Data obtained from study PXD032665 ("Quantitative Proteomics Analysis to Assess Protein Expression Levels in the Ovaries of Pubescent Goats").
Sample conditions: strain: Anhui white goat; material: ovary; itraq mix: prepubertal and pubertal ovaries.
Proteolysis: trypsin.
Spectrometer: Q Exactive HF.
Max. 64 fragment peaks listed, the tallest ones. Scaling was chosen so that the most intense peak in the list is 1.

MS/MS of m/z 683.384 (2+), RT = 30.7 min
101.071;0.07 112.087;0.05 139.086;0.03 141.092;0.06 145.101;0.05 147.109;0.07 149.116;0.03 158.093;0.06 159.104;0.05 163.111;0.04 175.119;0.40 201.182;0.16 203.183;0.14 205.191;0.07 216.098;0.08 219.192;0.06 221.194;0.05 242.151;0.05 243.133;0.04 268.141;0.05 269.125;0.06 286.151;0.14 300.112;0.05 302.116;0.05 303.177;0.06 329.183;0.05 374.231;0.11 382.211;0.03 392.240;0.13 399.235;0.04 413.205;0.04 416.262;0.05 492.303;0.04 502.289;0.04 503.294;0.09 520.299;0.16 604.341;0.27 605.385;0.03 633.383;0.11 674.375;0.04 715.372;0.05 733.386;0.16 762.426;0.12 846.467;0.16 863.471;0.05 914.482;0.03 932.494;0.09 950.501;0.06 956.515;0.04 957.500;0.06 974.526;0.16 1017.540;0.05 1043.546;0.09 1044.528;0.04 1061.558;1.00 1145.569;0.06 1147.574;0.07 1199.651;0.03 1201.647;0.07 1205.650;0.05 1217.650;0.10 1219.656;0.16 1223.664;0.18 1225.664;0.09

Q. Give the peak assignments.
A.
y1: 175.12
y2: 303.18
y3: 416.26
y4: 503.29
y5: 604.34
y6: 733.39
y7: 846.47
y8: 974.53
b1: 392.24
b2: 520.30
b3: 633.38
b4: 762.43
b5: 863.47
b6: 950.50
y1-NH3: 158.09
y2-NH3: 286.15
y3-NH3: 399.24
y6-H2O: 715.37
y8-H2O: 956.52
y8-NH3: 957.50
b2-H2O: 502.29
b6-H2O: 932.49
a2: 492.30
a3: 605.39
p-H2O²⁺: 674.38
int. QL: 242.15
int. LE: 243.13
int. SLQ: 329.18
imm. Q: 101.07
imm. R-NH3: 112.09

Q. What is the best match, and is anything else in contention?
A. (+304.21)-SQLETSLQR (prob. 99%)

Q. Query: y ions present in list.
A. y1, y2, y3, y4, y5, y6, y7 and y8.

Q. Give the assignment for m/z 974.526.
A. That peak, m/z 974.526, is y8: the last 8 residues (QLETSLQR), charge 1+.

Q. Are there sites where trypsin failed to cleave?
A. None present.